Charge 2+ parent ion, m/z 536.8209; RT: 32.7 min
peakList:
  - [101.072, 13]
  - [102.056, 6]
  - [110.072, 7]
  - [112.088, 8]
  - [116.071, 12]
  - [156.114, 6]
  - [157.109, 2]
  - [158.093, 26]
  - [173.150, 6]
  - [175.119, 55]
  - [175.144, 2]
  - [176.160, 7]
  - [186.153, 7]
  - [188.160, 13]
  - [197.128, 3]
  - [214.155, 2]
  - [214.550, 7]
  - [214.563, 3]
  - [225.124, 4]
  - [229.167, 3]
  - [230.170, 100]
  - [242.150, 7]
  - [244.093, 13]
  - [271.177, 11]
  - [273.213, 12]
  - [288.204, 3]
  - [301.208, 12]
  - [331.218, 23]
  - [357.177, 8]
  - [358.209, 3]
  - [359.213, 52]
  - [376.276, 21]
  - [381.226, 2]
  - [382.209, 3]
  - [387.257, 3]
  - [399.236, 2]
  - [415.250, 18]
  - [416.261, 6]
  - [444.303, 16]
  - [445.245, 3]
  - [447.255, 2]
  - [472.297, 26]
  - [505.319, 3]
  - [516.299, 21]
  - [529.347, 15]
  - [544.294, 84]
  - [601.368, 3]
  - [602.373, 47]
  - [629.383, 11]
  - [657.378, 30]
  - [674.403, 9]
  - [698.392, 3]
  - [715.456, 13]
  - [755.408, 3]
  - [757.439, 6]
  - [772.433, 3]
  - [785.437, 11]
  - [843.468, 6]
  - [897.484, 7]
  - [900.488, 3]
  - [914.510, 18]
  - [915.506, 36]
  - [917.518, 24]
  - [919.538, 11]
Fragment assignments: 101.072 -> imm(Q); 102.056 -> imm(E); 112.088 -> imm(R-NH3); 157.109 -> y1-H2O; 158.093 -> y1-NH3; 175.119 -> y1; 230.170 -> intact tag; 271.177 -> y2-NH3; 273.213 -> a1; 288.204 -> y2; 301.208 -> b1; 357.177 -> internal NEL; 387.257 -> a2; 399.236 -> y3-NH3; 415.250 -> b2; 416.261 -> y3; 516.299 -> a3; 529.347 -> y4; 544.294 -> b3; 629.383 -> a4; 657.378 -> b4; 755.408 -> y6-NH3; 757.439 -> a5; 772.433 -> y6; 785.437 -> b5
Peptide: [TMT6plex]-ANELQLR [confident]
Elemental formula: C43[13C]4H82N13[15N]O14
Matched intensity: 52%
Source protein: Plectin (Plec, Q9QXS1)
Position in protein: 422-428
Protein's organism: Mus musculus
Neutral mass: 1071.627 Da

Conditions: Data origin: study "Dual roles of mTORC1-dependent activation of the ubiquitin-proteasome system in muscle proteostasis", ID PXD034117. The sample derives from Mus musculus. Gastrocnemius or tibialis anterior lysed in SDC, trypsin digested, TMT 10-plex labeled, high-pH fractionated into 12 fractions; nanoLC (EASY-nLC 1000, C18, 90 min gradient) on Q Exactive HF, HCD. Recorded for this sample: material: skeletal muscle. Digestion of the proteins employed trypsin. Mass spectrometer: Q Exactive HF.